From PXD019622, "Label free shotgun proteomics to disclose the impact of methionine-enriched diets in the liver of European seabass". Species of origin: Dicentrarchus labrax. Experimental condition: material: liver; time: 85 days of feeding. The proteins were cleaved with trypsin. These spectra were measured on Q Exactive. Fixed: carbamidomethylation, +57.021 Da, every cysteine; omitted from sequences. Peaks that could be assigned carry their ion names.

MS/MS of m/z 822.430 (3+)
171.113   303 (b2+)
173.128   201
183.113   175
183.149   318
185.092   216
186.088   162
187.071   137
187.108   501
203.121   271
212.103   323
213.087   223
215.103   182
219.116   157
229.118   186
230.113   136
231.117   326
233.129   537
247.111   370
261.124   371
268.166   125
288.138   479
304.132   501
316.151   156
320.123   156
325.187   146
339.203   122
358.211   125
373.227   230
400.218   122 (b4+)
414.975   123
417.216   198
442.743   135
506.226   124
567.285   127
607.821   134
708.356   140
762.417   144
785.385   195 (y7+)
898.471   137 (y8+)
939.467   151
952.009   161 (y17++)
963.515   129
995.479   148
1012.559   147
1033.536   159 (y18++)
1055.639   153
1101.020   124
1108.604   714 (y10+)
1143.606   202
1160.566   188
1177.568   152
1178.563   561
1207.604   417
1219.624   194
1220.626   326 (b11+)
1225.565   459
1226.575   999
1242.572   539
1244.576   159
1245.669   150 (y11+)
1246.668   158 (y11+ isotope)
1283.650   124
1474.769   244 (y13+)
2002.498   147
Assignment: GLQTYLDSITQHPLLSSSMFVK
Confidence: fairly confident, 90%
PTMs: none
Chemical formula: C111H177N27O34S
Intensity explained: 17%
Backbone bonds with an ion: 8 of 21
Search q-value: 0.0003
Observed mass: 2464.268 Da